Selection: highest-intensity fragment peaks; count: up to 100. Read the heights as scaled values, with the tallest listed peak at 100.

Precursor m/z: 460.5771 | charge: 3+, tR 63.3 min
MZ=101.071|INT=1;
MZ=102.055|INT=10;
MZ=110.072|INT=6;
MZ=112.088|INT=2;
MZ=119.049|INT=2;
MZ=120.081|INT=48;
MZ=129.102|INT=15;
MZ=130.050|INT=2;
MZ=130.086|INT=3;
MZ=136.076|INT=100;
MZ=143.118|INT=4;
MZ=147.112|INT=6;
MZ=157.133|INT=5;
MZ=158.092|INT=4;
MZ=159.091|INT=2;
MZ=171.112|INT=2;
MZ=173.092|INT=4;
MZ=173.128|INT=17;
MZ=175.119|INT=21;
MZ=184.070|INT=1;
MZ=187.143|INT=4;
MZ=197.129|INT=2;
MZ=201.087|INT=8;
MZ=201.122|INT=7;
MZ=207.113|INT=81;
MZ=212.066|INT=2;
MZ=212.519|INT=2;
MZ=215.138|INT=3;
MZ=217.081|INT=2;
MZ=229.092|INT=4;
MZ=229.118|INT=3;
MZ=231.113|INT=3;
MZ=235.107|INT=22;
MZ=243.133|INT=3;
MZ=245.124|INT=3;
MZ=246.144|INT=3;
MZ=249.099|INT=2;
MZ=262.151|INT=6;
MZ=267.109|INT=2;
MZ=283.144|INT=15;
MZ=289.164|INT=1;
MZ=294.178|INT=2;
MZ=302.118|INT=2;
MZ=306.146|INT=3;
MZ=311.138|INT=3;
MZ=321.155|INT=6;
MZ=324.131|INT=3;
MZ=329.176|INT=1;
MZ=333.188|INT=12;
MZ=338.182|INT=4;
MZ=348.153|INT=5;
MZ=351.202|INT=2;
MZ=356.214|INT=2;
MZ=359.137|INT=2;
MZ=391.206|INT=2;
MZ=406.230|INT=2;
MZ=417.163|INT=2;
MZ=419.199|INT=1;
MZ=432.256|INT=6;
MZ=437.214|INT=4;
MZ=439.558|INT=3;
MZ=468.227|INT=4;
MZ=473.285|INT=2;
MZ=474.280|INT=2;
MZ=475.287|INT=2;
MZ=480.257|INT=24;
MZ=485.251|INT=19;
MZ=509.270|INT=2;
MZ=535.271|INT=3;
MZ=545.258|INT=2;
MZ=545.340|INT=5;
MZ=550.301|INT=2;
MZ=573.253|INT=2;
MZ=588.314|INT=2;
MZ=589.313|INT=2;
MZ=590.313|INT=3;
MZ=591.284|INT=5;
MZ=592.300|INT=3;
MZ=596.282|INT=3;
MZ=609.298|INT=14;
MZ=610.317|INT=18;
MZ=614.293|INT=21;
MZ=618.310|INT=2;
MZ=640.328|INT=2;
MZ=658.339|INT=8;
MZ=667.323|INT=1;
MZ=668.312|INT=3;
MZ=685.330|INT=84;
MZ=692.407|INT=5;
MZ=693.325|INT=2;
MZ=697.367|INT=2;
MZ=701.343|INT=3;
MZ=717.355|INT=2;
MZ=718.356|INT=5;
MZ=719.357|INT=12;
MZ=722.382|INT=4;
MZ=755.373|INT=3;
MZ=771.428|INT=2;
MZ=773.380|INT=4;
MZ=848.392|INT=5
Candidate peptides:
  IKSEAELEFASR | high
Formula: C60H98N16O21 | Mass error: +0.2 ppm | Matched intensity: 22% | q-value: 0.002 | Neutral mass: 1378.709 Da
Assignments: 102.06 (immonium E) | 112.09 (immonium R-NH3) | 120.08 (immonium F) | 158.09 (y1-NH3) | 175.12 (y1) | 245.12 (y2-NH3) | 262.15 (y2) | 333.19 (y3) | 348.15 (int(EFA)) | 417.16 (int(SEAE)) | 480.26 (y4) | 591.28 (y5-H2O) | 609.30 (y5) | 640.33 (b6-H2O) | 658.34 (b6) | 722.38 (y6) | 771.43 (b7)
Likely also present: AYAEFYR [z=2] - 235.11 (b2) | 306.15 (b3) | 338.18 (y2) | 485.25 (y3) | 614.29 (y4) | 685.33 (y5) | 848.39 (y6)

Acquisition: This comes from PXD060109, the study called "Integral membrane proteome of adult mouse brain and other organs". The sample was taken from Mus musculus. Label-free quantitative proteomics of integral membrane fractions from brain and other organs of adult wild-type mice, used to compare the abundance of calcium transport systems (PMCA, NCX, SERCA) across tissues. There is one run per tissue. Recorded for this sample: genotype: wild type; material: skeletal muscle; extract: integral membrane fraction (carbonate-extracted); time: adult. Protease for the digest: trypsin.